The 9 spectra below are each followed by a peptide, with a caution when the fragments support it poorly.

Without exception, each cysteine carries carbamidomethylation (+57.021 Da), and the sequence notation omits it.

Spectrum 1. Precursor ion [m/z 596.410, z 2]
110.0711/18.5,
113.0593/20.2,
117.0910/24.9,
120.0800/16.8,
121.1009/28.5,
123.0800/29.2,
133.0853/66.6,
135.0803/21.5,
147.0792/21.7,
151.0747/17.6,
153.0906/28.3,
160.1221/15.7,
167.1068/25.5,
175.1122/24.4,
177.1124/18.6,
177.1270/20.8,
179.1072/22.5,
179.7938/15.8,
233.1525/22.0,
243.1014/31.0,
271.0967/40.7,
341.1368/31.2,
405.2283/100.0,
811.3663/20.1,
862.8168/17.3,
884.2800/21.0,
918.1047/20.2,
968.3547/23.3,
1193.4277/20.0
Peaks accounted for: no ion series assigned
Candidate: unknown

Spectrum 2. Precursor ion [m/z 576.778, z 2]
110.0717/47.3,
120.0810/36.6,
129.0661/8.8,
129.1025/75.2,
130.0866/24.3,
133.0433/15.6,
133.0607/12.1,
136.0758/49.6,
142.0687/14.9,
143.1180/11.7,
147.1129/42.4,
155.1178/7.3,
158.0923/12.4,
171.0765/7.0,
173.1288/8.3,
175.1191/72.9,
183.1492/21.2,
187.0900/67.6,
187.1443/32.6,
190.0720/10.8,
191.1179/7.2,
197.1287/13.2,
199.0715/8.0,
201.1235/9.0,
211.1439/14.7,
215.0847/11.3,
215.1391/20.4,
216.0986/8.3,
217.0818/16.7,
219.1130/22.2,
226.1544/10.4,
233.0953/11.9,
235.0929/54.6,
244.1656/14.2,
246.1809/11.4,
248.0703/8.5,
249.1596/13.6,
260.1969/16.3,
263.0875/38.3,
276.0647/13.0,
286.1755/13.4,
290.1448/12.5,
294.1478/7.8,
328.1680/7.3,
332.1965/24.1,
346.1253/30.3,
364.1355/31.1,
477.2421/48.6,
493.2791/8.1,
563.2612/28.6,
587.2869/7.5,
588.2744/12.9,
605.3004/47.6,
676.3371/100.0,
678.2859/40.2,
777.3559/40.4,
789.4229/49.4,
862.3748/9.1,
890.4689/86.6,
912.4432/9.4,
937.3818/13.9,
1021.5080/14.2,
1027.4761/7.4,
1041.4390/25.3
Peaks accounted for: no ion series assigned
Candidate: not identified

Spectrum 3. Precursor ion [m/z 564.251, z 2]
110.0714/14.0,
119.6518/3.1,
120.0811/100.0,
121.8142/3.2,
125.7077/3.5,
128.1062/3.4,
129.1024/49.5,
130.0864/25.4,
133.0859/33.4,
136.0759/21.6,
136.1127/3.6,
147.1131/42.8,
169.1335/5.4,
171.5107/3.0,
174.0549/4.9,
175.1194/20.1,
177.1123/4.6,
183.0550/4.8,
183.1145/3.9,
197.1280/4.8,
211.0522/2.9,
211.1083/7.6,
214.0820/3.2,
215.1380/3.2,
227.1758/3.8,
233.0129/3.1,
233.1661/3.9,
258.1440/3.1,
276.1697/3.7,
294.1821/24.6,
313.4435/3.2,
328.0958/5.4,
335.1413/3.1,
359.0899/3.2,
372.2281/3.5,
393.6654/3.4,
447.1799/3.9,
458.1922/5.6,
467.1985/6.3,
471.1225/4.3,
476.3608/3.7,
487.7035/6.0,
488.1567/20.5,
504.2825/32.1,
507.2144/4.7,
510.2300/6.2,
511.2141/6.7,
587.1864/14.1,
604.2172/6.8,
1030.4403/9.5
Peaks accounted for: no ion series assigned
Candidate: no reliable match

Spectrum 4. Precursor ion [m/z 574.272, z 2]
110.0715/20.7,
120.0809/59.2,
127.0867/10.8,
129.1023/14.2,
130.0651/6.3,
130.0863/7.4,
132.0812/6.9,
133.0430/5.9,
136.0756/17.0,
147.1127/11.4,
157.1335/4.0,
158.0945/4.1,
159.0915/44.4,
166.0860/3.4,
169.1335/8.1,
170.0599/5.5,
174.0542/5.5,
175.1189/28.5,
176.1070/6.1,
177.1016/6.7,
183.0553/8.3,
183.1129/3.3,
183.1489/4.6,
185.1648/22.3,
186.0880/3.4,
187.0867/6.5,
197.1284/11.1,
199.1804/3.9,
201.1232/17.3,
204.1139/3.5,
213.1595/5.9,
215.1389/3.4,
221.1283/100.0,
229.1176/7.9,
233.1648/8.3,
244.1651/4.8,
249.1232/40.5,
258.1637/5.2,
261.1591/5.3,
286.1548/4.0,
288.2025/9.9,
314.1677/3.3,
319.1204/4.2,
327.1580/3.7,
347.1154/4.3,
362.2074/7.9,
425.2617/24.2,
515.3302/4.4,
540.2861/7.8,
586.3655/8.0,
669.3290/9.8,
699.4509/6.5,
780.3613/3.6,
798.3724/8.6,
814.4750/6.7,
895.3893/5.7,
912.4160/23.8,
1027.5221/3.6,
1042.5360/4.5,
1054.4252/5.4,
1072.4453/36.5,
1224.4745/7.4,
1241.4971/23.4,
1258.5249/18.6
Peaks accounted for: no ion series assigned
Candidate: unidentified

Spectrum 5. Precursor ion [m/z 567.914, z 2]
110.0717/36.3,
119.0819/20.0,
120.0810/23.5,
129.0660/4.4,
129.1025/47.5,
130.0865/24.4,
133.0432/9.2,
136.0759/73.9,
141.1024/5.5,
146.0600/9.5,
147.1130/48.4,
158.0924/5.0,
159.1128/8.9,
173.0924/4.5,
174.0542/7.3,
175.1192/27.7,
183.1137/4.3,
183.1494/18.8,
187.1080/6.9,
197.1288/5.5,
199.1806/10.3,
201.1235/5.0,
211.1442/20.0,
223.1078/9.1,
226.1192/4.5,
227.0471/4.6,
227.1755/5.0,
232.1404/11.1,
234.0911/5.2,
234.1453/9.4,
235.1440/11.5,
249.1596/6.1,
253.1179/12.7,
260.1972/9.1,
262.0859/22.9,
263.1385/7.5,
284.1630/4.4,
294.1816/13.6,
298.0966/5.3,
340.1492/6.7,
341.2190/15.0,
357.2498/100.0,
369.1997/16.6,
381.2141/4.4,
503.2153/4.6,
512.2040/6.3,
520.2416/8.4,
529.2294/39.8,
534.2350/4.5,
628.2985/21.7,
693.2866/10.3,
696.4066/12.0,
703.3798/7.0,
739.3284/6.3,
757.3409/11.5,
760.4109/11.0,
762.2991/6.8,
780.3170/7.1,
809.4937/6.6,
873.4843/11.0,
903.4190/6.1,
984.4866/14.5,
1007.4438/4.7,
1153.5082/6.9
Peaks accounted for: no ion series assigned
Candidate: no confident match

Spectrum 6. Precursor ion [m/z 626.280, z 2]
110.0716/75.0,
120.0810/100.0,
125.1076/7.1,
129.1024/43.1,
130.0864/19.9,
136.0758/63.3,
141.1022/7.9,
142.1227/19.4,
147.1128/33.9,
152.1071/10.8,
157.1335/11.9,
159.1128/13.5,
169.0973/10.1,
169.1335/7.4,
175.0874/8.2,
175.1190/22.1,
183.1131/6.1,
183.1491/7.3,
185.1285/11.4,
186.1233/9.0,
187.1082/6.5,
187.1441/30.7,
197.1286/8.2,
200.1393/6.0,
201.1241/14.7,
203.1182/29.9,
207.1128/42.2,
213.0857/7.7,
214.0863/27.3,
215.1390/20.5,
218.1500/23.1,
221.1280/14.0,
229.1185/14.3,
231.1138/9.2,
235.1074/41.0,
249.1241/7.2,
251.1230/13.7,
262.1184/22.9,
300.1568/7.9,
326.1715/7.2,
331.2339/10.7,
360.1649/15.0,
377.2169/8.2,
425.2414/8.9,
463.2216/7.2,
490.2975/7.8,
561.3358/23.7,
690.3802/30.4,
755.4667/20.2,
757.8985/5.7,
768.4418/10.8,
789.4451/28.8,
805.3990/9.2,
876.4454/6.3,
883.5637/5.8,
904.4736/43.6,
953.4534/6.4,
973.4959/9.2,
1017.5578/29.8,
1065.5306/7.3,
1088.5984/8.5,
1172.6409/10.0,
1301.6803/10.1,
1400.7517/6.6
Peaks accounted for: no ion series assigned
Candidate: none found

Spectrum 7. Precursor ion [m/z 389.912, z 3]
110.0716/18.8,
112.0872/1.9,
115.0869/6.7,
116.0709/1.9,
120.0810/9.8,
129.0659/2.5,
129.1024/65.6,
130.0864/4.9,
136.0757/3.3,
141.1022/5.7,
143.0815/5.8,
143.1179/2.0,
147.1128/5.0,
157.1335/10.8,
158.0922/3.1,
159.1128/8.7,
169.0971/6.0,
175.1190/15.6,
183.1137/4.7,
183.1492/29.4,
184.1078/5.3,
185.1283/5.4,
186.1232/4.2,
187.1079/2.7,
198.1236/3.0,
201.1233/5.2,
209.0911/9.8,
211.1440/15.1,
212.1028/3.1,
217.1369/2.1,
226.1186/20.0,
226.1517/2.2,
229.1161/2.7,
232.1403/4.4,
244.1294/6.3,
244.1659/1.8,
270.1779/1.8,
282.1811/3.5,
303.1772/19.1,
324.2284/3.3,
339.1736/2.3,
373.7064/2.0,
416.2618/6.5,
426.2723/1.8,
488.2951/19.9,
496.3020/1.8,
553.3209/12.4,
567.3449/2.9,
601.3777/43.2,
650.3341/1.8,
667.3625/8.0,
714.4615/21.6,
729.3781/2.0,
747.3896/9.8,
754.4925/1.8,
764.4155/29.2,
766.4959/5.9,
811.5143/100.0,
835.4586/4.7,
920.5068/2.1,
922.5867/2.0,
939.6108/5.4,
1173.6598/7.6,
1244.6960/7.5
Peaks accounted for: 303.1772 y2, 175.1190 y1, 157.1335 a2, 416.2618 y3, 185.1283 b2, 158.0922 y1-NH3, 112.0872 immonium R-NH3, 426.2723 b4
Candidate: LAQLAALALQR (0.20) or KIDPQIVKAR (0.20) or KIDPIQVKAR (0.05) or something else (0.55)

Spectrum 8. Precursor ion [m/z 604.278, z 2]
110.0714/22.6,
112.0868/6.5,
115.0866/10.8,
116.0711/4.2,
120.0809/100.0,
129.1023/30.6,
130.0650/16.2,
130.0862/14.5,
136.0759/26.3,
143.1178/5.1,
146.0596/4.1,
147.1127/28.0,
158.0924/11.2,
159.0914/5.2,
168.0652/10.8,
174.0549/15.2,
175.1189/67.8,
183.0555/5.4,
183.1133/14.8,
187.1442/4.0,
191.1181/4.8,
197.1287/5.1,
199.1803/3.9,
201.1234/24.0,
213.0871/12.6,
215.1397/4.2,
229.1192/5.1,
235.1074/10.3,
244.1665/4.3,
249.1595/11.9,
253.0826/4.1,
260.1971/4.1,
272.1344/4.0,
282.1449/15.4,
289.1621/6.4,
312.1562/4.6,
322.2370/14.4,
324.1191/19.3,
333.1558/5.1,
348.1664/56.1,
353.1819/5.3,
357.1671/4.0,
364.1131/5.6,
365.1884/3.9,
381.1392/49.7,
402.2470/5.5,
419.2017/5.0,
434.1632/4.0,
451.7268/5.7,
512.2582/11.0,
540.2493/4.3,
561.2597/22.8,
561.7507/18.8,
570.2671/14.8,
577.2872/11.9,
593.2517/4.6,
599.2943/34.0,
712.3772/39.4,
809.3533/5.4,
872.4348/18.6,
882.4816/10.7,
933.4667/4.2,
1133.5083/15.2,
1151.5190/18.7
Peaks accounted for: no ion series assigned
Candidate: unidentified

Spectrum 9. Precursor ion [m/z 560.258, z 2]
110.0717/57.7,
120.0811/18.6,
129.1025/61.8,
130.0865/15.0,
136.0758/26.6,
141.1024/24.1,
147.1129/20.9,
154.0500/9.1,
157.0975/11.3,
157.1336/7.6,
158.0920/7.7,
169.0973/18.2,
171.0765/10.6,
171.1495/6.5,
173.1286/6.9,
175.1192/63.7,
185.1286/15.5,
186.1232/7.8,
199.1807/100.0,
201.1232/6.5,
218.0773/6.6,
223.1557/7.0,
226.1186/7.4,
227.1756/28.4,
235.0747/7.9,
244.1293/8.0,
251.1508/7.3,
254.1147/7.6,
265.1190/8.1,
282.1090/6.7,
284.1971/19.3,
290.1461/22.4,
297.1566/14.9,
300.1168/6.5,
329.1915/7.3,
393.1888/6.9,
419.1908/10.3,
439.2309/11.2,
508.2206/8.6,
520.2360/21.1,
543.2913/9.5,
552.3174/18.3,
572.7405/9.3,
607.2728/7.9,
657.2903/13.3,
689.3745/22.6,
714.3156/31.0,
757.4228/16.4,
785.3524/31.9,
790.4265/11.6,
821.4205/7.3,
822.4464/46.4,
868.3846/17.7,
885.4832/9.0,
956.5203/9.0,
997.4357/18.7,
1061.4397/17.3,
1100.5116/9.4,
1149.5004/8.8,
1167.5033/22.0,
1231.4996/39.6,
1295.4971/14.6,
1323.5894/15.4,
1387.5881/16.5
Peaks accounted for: no ion series assigned
Candidate: unknown

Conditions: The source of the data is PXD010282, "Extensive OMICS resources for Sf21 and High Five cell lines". The study's record names Spodoptera frugiperda and Trichoplusia ni. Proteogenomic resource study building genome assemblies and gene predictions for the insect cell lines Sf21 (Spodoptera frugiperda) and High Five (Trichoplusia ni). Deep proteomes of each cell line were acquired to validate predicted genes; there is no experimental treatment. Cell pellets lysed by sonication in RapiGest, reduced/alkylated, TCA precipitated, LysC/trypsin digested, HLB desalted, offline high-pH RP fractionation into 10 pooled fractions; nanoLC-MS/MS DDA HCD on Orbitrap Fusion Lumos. The digesting enzyme was trypsin. Processing: isotope clusters collapsed and converted to charge 1; other peaks left as measured.